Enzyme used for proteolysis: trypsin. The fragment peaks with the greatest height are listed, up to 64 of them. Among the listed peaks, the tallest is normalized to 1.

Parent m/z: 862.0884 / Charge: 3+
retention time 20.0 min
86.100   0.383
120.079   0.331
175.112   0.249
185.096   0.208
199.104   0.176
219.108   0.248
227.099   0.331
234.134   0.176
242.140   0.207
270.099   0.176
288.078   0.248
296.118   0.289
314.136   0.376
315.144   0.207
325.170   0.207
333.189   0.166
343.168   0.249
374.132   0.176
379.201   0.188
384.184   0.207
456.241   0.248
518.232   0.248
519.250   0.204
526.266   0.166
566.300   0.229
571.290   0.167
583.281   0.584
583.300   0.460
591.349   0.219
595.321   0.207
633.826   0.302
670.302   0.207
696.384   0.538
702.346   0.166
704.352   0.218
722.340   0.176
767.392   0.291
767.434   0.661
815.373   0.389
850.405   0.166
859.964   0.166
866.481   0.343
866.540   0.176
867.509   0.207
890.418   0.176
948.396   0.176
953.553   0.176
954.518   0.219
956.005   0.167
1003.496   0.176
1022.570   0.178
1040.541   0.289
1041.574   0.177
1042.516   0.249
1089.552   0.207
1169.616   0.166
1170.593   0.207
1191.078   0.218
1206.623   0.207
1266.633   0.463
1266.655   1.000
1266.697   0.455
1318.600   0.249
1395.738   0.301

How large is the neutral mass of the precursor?
2583.243 Da, i.e. (m/z − 1.00728) × 3.

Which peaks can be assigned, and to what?
y1 +R 175.112
y3 +GF 379.201
y4 +F 526.266
y5 +G 583.300
y6 +L 696.384
y7 +A 767.434
y8 +V 866.481
y9 +S 953.553
y10 +S 1040.541
y11 +E 1169.616
y12 +P 1266.655
y12^2+ 633.826
y13 +E 1395.738
b2 +LQ 242.140
b7 815.373
b9 +LN 1042.516
b11 +FE 1318.600
y10-H2O 1022.570
b5-H2O 566.300
internal PES 314.136
F immonium 120.079

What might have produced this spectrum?
LQLNDC[Carbamidomethyl]ALNFEPESSVALGFGFR [secure, 99%]